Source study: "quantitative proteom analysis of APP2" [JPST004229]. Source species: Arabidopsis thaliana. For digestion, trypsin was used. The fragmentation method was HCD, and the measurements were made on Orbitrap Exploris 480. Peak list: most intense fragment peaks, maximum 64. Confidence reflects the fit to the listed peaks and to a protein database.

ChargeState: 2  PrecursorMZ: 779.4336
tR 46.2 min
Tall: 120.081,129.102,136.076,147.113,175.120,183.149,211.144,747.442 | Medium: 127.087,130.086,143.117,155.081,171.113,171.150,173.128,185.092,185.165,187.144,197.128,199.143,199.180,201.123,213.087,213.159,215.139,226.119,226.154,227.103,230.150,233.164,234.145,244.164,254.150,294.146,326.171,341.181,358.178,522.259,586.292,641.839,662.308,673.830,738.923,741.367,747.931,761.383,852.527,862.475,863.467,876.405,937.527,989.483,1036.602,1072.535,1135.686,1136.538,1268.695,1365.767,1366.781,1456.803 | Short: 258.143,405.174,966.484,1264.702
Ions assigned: y1-H2O (129.102) | y1-NH3 (130.086) | y1 (147.113) | b2 (226.154) | y2-CH4SO (230.150) | y2 (294.146) | b3 (341.181) | y3-H2O (405.174) | y4 (522.259) | y7 (862.475) | b8 (937.527) | b9 (1036.602) | b10 (1135.686) | b11 (1264.702) | y12-CH4SO (1365.767) | y12-CH4SO isotope (1366.781)
Sequences that fit:
* KPDILEQLVVEM[Oxidation]K	very high, 99%
Elemental formula: C69H120N16O22S
Monoisotopic mass: 1556.8484 Da
Error: +2.7 ppm
Share of listed intensity explained: 30%
Bonds covered: 8 of 12
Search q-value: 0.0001
Observed mass: 1556.853 Da
Order not shown by the fragments: K1-P2, I4-E6, Q7-L8